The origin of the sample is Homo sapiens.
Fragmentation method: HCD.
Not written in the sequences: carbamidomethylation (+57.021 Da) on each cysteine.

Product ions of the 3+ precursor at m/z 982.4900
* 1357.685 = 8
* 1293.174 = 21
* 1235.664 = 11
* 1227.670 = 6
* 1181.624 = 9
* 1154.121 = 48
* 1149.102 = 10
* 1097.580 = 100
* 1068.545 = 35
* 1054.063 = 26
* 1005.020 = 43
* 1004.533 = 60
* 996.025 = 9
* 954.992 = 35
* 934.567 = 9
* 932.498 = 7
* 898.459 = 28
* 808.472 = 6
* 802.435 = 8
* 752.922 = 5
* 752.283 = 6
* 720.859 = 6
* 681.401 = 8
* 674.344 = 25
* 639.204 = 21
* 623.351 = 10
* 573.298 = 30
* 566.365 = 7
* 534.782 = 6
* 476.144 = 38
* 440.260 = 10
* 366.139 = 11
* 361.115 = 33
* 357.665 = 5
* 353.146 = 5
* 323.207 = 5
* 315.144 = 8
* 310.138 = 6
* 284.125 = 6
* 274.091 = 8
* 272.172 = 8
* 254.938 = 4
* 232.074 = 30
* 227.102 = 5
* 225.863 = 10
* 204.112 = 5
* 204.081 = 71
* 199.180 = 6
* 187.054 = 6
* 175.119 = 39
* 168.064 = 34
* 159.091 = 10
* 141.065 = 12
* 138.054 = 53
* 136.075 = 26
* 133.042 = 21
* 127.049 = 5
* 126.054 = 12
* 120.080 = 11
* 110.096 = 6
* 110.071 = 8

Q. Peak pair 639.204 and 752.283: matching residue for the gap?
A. The gap is 113.079, which matches leucine or isoleucine (L/I), residue mass 113.084.

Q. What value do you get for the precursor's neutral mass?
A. 2944.448 Da, calculated as (m/z − 1.00728) × 3.

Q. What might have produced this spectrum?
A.
#1 CAEDYLSVVLNQLCVLHEKTPVSDR, probability 99%

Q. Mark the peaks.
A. 175.119: y1, 573.298: y5, 674.344: y6, 802.435: y7, 1068.545: y9, 534.782: y9++, 1181.624: y10, 720.859: y12++, 898.459: y15++, 954.992: y16++, 1004.533: y17++, 1054.063: y18++, 1097.580: y19++, 1154.121: y20++, 1235.664: y21++, 1293.174: y22++, 1357.685: y23++, 232.074: b2, 361.115: b3, 476.144: b4, 639.204: b5, 752.283: b6, 996.025: y17-NH3++, 133.042: a1, 204.081: a2, 110.071: Imm-H, 136.075: Imm-Y

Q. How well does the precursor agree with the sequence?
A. m/z calculated: 982.4880. Resulting error: +2.0 ppm.